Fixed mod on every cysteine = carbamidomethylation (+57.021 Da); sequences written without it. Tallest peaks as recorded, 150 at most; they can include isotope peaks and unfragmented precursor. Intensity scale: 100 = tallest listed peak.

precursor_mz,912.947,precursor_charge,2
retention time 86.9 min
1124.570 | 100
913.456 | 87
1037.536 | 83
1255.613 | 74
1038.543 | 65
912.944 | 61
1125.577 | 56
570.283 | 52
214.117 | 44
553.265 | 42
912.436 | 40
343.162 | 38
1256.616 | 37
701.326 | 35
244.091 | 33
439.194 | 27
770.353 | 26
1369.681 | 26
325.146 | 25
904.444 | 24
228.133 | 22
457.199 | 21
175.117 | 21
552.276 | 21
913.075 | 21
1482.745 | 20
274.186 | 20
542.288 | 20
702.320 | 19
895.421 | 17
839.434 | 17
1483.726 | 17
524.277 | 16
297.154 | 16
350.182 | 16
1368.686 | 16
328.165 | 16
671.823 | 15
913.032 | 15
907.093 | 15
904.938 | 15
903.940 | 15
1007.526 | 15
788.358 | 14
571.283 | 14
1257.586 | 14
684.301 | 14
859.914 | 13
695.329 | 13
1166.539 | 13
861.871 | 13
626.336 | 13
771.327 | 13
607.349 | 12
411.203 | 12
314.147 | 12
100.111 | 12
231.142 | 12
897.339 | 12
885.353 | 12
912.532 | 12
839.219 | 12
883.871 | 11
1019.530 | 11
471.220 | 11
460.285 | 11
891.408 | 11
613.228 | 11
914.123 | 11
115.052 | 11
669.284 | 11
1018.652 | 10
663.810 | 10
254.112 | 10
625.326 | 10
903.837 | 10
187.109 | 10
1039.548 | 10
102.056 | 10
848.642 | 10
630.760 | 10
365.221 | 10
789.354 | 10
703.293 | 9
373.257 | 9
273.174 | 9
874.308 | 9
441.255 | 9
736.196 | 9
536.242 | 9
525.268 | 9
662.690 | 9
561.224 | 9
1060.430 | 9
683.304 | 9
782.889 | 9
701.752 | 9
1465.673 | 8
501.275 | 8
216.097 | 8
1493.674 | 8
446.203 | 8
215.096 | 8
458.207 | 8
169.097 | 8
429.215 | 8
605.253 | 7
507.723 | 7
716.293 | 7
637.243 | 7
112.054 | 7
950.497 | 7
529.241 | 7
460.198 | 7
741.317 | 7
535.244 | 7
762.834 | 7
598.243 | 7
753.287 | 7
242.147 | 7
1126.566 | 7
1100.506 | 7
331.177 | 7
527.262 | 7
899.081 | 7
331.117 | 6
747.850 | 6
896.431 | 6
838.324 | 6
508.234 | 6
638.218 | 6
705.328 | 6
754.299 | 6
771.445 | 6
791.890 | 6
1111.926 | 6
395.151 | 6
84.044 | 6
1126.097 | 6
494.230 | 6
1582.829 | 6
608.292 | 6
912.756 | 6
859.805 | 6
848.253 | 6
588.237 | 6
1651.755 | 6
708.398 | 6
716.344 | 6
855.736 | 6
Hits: {"ENVNLMSPTMTFSVVR": "fairly high"}
Mods: none | Theoretical neutral mass: 1823.8910 Da | Bond coverage: 13 of 15 | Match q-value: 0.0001 | Neutral mass: 1823.879 Da | Order not shown by the fragments: E1-N2, P8-T9
Annotated peaks: 175.117 = y1 | 274.186 = y2 | 373.257 = y3 | 460.285 = y4 | 607.349 = y5 | 708.398 = y6 | 839.434 = y7 | 1037.536 = y9 | 1124.570 = y10 | 1255.613 = y11 | 1368.686 = y12 | 1482.745 = y13 | 244.091 = b2 | 343.162 = b3 | 457.199 = b4 | 570.283 = b5 | 701.326 = b6 | 788.358 = b7 | 1019.530 = y9-H2O | 782.889 = y14-NH3 2+ | 325.146 = b3-H2O | 439.194 = b4-H2O | 552.276 = b5-H2O | 553.265 = b5-NH3 | 683.304 = b6-H2O | 684.301 = b6-NH3 | 770.353 = b7-H2O | 771.327 = b7-NH3 | 102.056 = a1 | 216.097 = a2 | 542.288 = a5 | 903.940 = p-H2O 2+ | 904.444 = p-NH3 2+ | 912.944 = p 2+ | 214.117 = internal NV | 228.133 = internal NL | 429.215 = internal LMSP | 446.203 = internal NLMS | 84.044 = imm. E-H2O | 458.207 = b4 isotope | 571.283 = b5 isotope | 789.354 = b7 isotope | 904.938 = p-NH3 2+ isotope | 1038.543 = y9 isotope | 1039.548 = y9 2nd isotope | 1125.577 = y10 isotope | 1256.616 = y11 isotope | 1369.681 = y12 isotope

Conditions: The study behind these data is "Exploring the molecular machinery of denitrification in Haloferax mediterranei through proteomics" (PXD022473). The sample comes from Haloferax mediterranei ATCC 33500. The study characterises the membrane proteome of the haloarchaeon Haloferax mediterranei grown anaerobically with nitrate (denitrifying conditions). Membranes were solubilised with Triton X-100 into micelles, which were enriched for denitrification enzymes by two anion-exchange chromatography steps, and the crude extract and eluates were analysed by LC-MS/MS. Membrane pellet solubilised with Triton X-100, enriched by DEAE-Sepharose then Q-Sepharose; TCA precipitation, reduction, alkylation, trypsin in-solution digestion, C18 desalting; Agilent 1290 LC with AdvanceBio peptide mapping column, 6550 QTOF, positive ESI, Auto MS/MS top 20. Sample conditions: strain: R-4 (ATCC 33500); material: membrane fraction (detergent micelles); genotype: wild type; treatment: anaerobic with 50 mM nitrate (denitrifying); time: 6 days anaerobic incubation; medium: 20% salt water with 0.5% yeast extract; extract: Triton X-100 solubilised membrane proteins; method: reversed-phase peptide LC, positive ESI QTOF, Auto MS/MS. Protein cleavage by trypsin. Peptides were fragmented with CID.